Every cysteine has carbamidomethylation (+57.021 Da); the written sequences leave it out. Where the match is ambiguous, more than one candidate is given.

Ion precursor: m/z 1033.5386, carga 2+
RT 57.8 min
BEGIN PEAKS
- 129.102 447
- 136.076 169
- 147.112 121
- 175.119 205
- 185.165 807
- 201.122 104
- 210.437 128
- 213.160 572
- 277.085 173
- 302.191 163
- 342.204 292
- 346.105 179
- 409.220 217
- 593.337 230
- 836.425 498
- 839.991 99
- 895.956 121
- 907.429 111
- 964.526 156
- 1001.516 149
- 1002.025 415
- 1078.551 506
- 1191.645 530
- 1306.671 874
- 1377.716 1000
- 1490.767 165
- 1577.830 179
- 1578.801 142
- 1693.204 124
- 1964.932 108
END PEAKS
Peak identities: 175.12 (y1 +R) | 409.22 (y3 +AY) | 593.34 (y5 +AL) | 836.43 (y7 +NE) | 964.53 (y8 +K) | 1078.55 (y9 +N) | 1191.65 (y10 +L) | 1306.67 (y11 +D) | 1377.72 (y12 +A) | 1490.77 (y13 +L) | 1577.83 (y14 +S) | 213.16 (b2 +VI) | 342.20 (b3 +E) | 185.17 (a2) | 201.12 (SL internal) | 277.09 (EM[Oxidation] internal) | 136.08 (Y immonium)
Putative peptide: VIEM[Oxidation]SLADLNKNEALAYR, 0.90
Error: +5.4 ppm
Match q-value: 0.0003
Taxon: Phaeodactylum tricornutum
Measured neutral mass: 2065.063 Da
Order not fixed by the main ion series: V1-I2, N12-E13, A14-L15, A16-Y17

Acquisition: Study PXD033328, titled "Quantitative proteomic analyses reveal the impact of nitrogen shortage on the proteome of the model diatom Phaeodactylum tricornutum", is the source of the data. Taxon: Phaeodactylum tricornutum. The sample: strain: Pt1 CCMP2561; material: cells; time: 7 days. The protein sample was treated with trypsin for digestion. Acquisition details: instrument Q Exactive HF, fragmentation HCD.